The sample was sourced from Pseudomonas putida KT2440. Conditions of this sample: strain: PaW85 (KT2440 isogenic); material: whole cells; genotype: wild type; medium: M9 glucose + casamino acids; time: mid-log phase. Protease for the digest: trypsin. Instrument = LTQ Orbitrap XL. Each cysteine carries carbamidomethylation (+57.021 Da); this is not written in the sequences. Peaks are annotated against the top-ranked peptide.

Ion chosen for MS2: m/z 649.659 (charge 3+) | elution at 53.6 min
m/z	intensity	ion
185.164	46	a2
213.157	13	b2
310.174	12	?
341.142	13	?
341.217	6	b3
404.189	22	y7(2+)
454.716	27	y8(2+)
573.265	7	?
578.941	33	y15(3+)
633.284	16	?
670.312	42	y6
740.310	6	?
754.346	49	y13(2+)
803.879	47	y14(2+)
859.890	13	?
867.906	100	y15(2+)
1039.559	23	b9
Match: LVQVAQREDTHGYSTSR (90%)
Molecular formula: C81H131N27O29
Share of listed intensity explained: 86%
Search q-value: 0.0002
Protein: Aminotransferase (alaC, Q88PN2)
Species: Pseudomonas putida
Residues the ladder does not order: L1-V2, A5-D9, G12-R17